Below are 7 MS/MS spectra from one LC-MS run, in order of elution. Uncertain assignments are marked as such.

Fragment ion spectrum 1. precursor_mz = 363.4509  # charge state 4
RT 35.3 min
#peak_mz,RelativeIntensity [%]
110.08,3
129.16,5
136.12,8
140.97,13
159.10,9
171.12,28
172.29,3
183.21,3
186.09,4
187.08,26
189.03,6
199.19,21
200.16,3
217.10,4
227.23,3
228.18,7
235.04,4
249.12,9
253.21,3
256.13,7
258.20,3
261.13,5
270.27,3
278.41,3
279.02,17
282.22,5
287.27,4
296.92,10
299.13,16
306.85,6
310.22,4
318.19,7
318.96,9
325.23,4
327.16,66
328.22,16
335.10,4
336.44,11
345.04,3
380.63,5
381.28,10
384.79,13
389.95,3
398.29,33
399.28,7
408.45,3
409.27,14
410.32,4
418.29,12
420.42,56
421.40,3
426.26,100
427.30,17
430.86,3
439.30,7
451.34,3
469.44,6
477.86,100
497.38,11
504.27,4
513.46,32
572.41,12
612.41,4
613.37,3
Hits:
1. VVAGVASALAHRYH (90%)
Share of listed intensity explained: 58%
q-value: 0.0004
Residues the ladder does not order: S7-L9, H11-H14
Peak annotations: Imm-H (110.08) | Imm-Y (136.12) | a2 (171.12) | b2 (199.19) | b3 (270.27) | y2 or y8(3+) (318.96) | b4 (327.16) | b9(2+) (384.79) | y12(3+) (418.29) | b10(2+) (420.42) | b5 (426.26) | b5 M+1 (427.30) | y8(2+) (477.86) | b6 (497.38) | y9(2+) (513.46) | y4 (612.41)

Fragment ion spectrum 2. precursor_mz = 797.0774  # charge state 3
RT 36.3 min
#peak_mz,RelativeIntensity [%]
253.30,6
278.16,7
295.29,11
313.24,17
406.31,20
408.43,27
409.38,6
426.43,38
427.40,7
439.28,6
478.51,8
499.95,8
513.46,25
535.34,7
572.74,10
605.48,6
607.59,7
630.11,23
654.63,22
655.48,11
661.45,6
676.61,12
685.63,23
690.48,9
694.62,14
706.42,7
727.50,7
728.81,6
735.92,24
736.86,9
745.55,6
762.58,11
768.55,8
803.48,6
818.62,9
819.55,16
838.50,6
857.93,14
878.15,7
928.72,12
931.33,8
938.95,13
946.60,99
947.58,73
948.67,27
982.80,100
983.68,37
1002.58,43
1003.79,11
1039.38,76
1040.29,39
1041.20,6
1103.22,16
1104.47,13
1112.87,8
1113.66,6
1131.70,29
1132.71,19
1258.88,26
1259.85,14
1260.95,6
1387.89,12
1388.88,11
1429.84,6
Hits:
1. AIKISYNPDEPSKPSNIESATK (99%)
Share of listed intensity explained: 65%
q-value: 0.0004
Residues the ladder does not order: A1-I2, N7-D9, P11-K13, P14-I17, S19-K22
Peak annotations: b3-H2O (295.29) | b3 (313.24) | y4 (406.31) | b4-H2O (408.43) | b4 (426.43) | b4 M+1 (427.40) | b5 (513.46) | y5 (535.34) | y12(2+) (630.11) | b6 (676.61) | y13(2+) (694.62) | y20(3+) (735.92) | y7-NH3 (745.55) | y7 or a7 (762.58) | y17(2+) (938.95) | y9 (946.60) | y9 M+1 (947.58) | y18(2+) (982.80) | b9 (1002.58) | y19(2+) (1039.38) | y20(2+) (1103.22) | b10 (1131.70) | b10 M+1 (1132.71) | y12 (1258.88) | y12 M+1 (1259.85) | y13 (1387.89) | y13 M+1 (1388.88)

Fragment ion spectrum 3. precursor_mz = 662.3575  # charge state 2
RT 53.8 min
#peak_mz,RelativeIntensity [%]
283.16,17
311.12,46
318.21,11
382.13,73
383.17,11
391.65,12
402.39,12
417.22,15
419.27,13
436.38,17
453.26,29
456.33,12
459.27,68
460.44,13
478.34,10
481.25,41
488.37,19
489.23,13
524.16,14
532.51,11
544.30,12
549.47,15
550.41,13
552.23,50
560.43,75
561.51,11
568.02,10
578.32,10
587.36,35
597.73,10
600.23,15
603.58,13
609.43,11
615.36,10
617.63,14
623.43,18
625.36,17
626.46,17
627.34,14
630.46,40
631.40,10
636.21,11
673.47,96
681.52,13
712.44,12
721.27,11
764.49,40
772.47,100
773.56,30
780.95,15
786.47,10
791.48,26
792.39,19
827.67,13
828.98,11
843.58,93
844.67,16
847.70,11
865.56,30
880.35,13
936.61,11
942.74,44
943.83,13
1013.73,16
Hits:
1. M[Oxidation]YAVAVITGQVR (99%)
Share of listed intensity explained: 60%
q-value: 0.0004
Residues the ladder does not order: M1-Y2, Q10-R12
Peak annotations: a2 (283.16) | b2 (311.12) | b3 (382.13) | b3 M+1 (383.17) | y3 (402.39) | a4 (453.26) | y4 (459.27) | y4 M+1 (460.44) | b4 (481.25) | b5 (552.23) | y5 (560.43) | y5 M+1 (561.51) | y6 (673.47) | b7 (764.49) | y7 (772.47) | y7 M+1 (773.56) | y8 (843.58) | y8 M+1 (844.67) | b8 (865.56) | y9 (942.74) | y9 M+1 (943.83) | y10 (1013.73)

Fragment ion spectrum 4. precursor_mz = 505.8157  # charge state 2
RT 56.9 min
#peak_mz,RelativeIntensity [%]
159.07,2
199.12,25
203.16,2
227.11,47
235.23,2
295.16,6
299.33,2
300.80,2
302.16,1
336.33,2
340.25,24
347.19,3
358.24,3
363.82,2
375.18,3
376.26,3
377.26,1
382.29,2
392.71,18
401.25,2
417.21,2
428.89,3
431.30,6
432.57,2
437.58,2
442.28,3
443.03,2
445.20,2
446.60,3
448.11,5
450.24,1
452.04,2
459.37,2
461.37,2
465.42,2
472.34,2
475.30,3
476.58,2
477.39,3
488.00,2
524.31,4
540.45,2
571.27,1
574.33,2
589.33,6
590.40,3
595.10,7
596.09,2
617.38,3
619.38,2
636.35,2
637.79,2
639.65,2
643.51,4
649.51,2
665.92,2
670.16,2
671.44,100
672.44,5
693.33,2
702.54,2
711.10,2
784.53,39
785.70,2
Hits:
1. LIIGPLQEK (70%)
Peak annotations: a2 (199.12) | b2 (227.11) | b3 (340.25) | y7(2+) (392.71) | b6-H2O (589.33) | b6-H2O M+1 (590.40) | y6 (671.44) | y6 M+1 (672.44) | y7 (784.53) | y7 M+1 (785.70)

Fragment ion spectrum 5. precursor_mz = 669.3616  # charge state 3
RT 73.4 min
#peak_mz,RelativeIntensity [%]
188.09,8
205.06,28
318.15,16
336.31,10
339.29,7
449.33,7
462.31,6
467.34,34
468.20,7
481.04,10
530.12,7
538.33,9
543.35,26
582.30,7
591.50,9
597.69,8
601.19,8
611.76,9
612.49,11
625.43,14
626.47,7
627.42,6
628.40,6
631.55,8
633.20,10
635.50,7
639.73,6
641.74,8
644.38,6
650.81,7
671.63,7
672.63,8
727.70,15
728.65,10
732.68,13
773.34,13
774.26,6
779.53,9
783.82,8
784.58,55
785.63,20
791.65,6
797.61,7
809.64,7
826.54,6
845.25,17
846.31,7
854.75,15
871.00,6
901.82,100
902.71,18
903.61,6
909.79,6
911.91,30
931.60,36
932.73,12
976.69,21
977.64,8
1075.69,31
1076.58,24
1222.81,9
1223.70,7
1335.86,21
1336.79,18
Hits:
1. ALNYEAKGEVFIKPQLW (99%)
Share of listed intensity explained: 65%
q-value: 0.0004
Residues the ladder does not order: A1-L2, K7-E9, P14-Q15
Peak annotations: y1 (205.06) | y2 (318.15) | y5(2+) (336.31) | y11(3+) (449.33) | b4 (462.31) | b10(2+) (538.33) | y4 (543.35) | b5 (591.50) | b11(2+) (611.76) | b6-H2O (644.38) | y5 (671.63) | b13(2+) (732.68) | y13(2+) or b7-NH3 (773.34) | y6 (784.58) | y6 M+1 (785.63) | b15(2+) (845.25) | y14(2+) (854.75) | b16(2+) (901.82) | y15(2+) (911.91) | y7 (931.60) | y7 M+1 (932.73) | b9 (976.69) | b9 M+1 (977.64) | b10 (1075.69) | b10 M+1 (1076.58) | b11 (1222.81) | b11 M+1 (1223.70) | b12 (1335.86) | b12 M+1 (1336.79)

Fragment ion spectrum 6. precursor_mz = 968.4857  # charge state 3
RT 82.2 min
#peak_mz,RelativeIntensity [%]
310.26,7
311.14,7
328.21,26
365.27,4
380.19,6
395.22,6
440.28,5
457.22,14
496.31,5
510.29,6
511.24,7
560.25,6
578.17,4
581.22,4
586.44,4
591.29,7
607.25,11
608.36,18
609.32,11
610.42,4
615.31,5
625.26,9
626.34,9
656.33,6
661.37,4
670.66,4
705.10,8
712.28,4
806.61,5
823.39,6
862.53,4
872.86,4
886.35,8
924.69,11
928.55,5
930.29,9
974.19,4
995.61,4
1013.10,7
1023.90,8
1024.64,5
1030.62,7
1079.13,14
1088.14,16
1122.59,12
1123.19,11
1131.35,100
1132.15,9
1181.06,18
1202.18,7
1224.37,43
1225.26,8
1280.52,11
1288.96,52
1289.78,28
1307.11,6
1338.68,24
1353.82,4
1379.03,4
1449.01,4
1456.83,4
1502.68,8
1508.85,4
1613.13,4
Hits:
1. NNVESVSQTSSSTFEYITQLKNIWK (90%)
Share of listed intensity explained: 52%
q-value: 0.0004
Residues the ladder does not order: S7-S11, S12-T13, F14-I17, T18-K21, N22-K25
Peak annotations: b3-H2O (310.26) | b3-NH3 (311.14) | b3 (328.21) | b4 (457.22) | y4 (560.25) | a6 (615.31) | b6-H2O (625.26) | b6-NH3 (626.34) | b13(2+) (661.37) | b7-H2O (712.28) | y14(2+) (886.35) | y24-H2O(3+) (924.69) | b17-H2O(2+) (928.55) | y8 (1030.62) | y19(2+) (1131.35) | y20(2+) (1181.06) | y21(2+) (1224.37) | y22(2+) (1288.96) | y23(2+) (1338.68)

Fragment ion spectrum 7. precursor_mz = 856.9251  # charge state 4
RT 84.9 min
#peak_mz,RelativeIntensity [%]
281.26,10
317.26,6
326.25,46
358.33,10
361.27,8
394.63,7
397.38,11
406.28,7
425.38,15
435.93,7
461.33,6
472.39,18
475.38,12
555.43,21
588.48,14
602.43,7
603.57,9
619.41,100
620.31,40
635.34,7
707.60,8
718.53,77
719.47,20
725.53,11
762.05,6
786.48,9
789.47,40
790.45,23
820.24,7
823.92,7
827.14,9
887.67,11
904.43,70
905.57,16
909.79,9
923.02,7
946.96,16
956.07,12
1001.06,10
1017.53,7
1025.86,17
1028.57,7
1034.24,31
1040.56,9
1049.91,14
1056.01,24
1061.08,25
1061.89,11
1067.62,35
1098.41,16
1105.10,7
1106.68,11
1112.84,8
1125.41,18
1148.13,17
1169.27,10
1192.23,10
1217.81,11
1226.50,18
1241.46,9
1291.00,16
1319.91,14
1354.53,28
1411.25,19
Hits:
1. LLVVYPWTQRFFEHFGDLSNADAVM[Oxidation]NNPK (90%)
Share of listed intensity explained: 53%
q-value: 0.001
Residues the ladder does not order: L1-V3, P6-L18, S19-A21, N27-K29
Peak annotations: b3 (326.25) | y3 (358.33) | a4 (397.38) | b4 (425.38) | y4 (472.39) | b5 (588.48) | y5-NH3 (602.43) | y5 (619.41) | y5 M+1 (620.31) | y6 (718.53) | y6 M+1 (719.47) | y7 (789.47) | y7 M+1 (790.45) | y8 (904.43) | y8 M+1 (905.57) | y25(3+) (1001.06) | y26(3+) (1034.24) | b18(2+) (1125.41) | b23(2+) (1354.53)

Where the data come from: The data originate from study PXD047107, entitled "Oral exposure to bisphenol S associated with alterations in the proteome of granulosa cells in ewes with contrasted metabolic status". This sample is of Ovis aries origin. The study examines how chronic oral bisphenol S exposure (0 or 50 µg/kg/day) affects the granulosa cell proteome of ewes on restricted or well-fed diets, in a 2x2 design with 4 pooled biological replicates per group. The sample: strain: Ile-de-France; material: granulosa cells from preovulatory follicles; fraction: gel band 4. Enzyme used for proteolysis: trypsin. Data acquired on LTQ Orbitrap Velos. Fragment masses are of low resolution, good to about 0.5 m/z.